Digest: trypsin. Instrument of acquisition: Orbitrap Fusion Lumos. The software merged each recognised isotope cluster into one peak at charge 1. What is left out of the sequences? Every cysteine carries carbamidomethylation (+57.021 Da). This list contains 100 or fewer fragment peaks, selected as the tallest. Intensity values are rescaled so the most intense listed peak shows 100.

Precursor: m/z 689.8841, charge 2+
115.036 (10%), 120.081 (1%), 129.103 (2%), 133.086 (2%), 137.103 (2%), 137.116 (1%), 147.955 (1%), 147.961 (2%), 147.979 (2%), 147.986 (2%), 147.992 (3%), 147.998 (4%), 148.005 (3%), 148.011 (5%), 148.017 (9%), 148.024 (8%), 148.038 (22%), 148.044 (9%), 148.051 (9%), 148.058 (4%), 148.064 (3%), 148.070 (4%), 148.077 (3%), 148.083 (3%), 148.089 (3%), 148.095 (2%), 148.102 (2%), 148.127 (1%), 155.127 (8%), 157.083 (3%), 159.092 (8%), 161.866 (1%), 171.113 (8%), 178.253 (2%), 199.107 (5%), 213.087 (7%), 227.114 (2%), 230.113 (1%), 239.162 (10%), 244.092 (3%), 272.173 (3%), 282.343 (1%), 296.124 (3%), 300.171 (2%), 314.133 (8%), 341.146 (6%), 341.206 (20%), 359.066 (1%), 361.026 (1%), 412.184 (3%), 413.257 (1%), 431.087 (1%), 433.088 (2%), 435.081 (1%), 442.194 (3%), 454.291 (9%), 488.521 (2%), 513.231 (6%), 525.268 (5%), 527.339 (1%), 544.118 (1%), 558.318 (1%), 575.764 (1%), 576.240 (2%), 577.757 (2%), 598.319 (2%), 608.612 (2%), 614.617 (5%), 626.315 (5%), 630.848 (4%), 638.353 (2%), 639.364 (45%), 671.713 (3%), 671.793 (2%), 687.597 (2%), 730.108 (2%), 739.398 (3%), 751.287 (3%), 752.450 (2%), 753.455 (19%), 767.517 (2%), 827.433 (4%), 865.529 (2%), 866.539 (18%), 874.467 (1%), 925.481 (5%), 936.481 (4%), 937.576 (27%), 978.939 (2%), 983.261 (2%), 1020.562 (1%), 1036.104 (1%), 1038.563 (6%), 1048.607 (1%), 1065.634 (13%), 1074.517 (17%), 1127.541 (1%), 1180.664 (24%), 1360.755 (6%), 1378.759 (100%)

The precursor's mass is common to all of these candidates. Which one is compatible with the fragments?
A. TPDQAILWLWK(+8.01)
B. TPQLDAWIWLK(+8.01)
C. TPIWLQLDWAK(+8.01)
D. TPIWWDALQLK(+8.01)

The answer is TPDQAILWLWK(+8.01), option A.

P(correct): 0.99
Fragment assignments:
* 137.12 = y1-18
* 155.13 = y1
* 159.09 = W immonium
* 171.11 = a2
* 199.11 = b2
* 213.09 = int PD
* 244.09 = int DQ
* 296.12 = b3-18
* 300.17 = int LW
* 314.13 = b3
* 341.15 = int PDQ
* 341.21 = y2
* 412.18 = int PDQA
* 413.26 = int ILW
* 442.19 = b4
* 454.29 = y3
* 513.23 = b5
* 525.27 = int PDQAI
* 598.32 = a6
* 626.32 = b6
* 630.85 = y10-17^2+
* 638.35 = int PDQAIL
* 639.36 = y10^2+
* 739.40 = b7
* 753.46 = y5
* 866.54 = y6
* 925.48 = b8
* 937.58 = y7
* 1020.56 = b9-18
* 1038.56 = b9
* 1048.61 = y8-17
* 1065.63 = y8
* 1180.66 = y9
* 1378.76 = p